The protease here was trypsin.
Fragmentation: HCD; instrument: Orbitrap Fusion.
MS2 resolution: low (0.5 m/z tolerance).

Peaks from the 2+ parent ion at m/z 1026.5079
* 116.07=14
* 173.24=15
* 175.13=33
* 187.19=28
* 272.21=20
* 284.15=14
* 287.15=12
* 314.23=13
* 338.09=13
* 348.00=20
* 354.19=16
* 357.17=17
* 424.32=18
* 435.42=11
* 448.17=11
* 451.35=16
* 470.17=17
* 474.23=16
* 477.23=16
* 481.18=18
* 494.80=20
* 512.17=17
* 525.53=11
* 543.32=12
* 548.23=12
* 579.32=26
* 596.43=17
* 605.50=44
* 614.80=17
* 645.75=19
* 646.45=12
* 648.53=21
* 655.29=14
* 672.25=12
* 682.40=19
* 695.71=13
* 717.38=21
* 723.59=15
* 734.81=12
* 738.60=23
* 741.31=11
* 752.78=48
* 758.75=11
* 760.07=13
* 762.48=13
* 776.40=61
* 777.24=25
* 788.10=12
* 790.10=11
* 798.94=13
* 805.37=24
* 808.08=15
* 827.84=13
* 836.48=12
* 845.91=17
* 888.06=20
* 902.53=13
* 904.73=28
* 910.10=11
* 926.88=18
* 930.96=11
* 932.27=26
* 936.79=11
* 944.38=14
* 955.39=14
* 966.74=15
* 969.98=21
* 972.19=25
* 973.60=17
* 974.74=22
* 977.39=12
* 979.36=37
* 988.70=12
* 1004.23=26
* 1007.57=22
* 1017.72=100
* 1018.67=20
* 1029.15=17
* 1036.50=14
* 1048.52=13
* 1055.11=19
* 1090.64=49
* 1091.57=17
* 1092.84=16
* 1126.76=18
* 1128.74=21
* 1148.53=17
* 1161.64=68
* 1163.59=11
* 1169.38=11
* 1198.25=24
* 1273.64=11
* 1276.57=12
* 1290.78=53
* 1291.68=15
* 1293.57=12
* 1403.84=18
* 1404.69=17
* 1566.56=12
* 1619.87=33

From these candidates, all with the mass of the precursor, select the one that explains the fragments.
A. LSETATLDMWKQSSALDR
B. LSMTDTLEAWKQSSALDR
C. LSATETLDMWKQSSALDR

Result: B, LSMTDTLEAWKQSSALDR. Matched fragment ions of the b and y series: 12 for A, 19 for B and 13 for C.

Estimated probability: 99%
Ions assigned: 173.24 a2 | 175.13 y1 | 272.21 y2-H2O | 314.23 b3-H2O | 474.23 y4 | 543.32 y5-H2O | 548.23 b5 | 648.53 y6 | 752.78 y13^2+ | 762.48 b7 | 776.40 y7 | 777.24 y7 iso1 | 904.73 y8 | 969.98 y17^2+ | 1017.72 prec-H2O^2+ | 1090.64 y9 | 1091.57 y9 iso1 | 1148.53 b10 | 1161.64 y10 | 1273.64 y11-NH3 | 1276.57 b11 | 1290.78 y11 | 1291.68 y11 iso1 | 1403.84 y12 | 1619.87 y14